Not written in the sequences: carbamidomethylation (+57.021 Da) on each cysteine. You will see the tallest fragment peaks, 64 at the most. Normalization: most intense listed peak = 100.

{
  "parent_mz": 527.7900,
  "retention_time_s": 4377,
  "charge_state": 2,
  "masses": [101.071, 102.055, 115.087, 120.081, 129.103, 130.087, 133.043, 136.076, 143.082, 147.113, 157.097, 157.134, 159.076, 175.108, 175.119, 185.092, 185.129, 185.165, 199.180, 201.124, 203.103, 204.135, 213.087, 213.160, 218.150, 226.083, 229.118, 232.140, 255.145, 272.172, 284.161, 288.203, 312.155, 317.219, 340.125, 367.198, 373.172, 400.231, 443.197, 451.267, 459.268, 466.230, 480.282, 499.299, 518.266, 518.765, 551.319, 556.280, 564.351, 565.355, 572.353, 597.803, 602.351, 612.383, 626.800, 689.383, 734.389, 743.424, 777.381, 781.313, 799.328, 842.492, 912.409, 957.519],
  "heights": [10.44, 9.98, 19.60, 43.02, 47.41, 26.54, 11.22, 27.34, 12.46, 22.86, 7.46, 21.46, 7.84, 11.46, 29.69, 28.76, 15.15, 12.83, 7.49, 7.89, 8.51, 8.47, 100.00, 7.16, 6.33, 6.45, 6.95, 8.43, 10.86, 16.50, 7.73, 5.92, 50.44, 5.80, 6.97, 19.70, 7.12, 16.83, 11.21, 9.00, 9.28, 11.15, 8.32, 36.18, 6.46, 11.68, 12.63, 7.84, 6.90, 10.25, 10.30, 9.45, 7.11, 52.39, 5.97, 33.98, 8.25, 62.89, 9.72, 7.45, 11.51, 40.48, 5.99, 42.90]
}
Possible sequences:
1. PDVMLVQPR	0.99
Modified residues: none
Residues the ladder does not order: none
Peak annotations: 175.119 y_1; 272.172 y_2; 400.231 y_3; 499.299 y_4; 612.383 y_5; 743.424 y_6; 842.492 y_7; 957.519 y_8; 213.087 b_2; 312.155 b_3; 443.197 b_4; 556.280 b_5; 255.145 y_2-NH3; 185.092 a_2; 284.161 a_3; 185.165 int. LV-CO; 213.160 int. LV; 101.071 imm Q

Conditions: This one is from Homo sapiens. Recorded for this sample: strain: K562; material: nuclear fraction; extract: total protein; method: nanoLC-MS/MS Q Exactive Plus, data-dependent. The spectra were recorded with HCD fragmentation.